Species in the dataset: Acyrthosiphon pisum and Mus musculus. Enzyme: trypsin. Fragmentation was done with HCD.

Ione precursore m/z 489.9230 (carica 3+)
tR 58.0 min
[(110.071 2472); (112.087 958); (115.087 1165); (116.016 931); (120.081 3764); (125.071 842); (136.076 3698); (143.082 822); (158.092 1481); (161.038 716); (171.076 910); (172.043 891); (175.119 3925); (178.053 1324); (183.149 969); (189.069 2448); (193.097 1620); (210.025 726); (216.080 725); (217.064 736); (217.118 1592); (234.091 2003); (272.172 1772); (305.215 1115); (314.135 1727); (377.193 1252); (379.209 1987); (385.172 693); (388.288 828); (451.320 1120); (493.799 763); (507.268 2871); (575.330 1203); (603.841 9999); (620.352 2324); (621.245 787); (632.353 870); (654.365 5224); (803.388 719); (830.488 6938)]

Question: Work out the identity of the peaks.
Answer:
112.087 → Imm-R-NH3
120.081 → Imm-F
136.076 → Imm-Y
158.092 → y_1-NH3
175.119 → y_1
234.091 → a_2
377.193 → int GYR
379.209 → y_3
493.799 → y_8++
507.268 → y_4
575.330 → y_9++
603.841 → y_10++
620.352 → y_5
621.245 → b_5-NH3
654.365 → y_11++
830.488 → y_7

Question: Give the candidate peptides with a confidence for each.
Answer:
* C(+57.02)TGYRPILQGFR	very strong

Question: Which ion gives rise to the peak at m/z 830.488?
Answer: mz=830.488; ion=y_7; description=the last 7 residues (PILQGFR), charge 1+

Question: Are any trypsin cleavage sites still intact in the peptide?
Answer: Zero missed sites.

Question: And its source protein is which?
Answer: Xanthine dehydrogenase/oxidase (Xdh, Q00519, Mus musculus), residues 152 to 163.